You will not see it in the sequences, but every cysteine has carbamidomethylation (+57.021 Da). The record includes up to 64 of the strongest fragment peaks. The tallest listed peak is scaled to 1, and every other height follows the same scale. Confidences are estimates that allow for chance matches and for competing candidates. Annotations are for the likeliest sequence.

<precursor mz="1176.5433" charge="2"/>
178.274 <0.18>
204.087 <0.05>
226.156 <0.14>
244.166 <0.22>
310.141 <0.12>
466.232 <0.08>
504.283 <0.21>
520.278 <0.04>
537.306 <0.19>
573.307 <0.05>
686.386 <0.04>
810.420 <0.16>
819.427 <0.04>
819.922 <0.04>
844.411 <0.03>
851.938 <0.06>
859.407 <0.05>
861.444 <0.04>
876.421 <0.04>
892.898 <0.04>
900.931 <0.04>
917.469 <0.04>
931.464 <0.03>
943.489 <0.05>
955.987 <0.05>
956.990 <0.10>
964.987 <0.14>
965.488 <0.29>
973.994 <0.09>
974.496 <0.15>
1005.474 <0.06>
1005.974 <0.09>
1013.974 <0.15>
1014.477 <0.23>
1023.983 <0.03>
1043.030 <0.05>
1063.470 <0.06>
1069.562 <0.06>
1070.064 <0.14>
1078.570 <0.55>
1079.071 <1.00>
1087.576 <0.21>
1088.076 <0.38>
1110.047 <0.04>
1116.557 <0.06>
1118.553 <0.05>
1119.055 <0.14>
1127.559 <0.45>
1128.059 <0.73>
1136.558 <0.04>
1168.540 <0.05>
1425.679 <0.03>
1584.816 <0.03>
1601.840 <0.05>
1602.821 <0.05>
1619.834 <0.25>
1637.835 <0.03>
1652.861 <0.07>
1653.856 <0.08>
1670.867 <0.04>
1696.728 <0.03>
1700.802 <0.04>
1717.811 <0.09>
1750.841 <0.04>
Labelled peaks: no ion series assigned
Putative IDs: no confident match
Measured neutral mass: 2351.072 Da

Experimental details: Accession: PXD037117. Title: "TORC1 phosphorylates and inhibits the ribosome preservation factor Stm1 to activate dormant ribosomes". The study covers Saccharomyces cerevisiae and Homo sapiens. Conditions of this sample: extract: phosphopeptides (Fe(III)-IMAC enrichment). MS/MS acquired on Orbitrap Fusion Lumos.